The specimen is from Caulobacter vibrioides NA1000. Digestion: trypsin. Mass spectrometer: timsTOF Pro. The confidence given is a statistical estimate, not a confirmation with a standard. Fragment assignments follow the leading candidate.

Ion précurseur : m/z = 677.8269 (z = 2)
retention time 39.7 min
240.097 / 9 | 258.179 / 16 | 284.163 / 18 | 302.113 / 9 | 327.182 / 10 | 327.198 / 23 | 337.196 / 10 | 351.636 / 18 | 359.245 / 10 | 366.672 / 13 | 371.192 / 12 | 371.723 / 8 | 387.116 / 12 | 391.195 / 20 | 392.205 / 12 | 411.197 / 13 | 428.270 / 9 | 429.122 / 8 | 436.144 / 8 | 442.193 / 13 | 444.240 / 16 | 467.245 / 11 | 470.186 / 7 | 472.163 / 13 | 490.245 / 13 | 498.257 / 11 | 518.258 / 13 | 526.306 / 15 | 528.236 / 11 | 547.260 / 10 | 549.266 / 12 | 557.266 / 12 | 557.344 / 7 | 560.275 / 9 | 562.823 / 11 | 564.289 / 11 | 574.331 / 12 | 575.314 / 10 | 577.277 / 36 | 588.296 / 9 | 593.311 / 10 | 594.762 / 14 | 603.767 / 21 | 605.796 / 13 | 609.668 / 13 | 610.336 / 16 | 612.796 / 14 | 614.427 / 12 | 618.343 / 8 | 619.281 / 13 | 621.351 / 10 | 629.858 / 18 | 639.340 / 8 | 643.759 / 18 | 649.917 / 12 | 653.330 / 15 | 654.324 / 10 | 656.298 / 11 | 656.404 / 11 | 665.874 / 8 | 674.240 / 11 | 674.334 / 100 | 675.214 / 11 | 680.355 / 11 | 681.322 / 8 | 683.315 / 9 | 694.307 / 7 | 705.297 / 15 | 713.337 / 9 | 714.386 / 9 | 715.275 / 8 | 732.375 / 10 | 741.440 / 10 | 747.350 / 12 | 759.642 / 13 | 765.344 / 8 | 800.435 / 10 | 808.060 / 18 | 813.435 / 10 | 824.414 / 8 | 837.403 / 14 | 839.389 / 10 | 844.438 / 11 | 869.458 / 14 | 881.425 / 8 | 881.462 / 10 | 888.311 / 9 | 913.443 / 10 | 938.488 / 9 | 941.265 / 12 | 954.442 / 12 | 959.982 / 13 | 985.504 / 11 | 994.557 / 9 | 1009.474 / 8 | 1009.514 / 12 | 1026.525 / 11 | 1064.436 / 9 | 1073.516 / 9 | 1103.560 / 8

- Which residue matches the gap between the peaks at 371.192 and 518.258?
  The difference is 147.066, which corresponds to phenylalanine (F), residue mass 147.068.

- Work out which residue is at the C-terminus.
  Lysine, written K.

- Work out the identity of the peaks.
  391.195 y3, 577.277 y4, 674.334 y5, 837.403 y6, 371.192 b3, 518.258 b4, 681.322 b5, 610.336 y5-CH4SO, 653.330 a5

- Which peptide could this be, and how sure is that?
  LEQFYPWPM(+15.99)K
Certainty: 0.99
Other possibilities: none close

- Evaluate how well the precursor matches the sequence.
  Theoretical m/z 677.8286; mass error -2.6 ppm.

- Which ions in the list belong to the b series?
  b3, b4 and b5.

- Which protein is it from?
  2-oxoglutarate dehydrogenase E1 component (sucA, A0A0H3C4B5), residues 898 to 907.

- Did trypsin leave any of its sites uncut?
  None.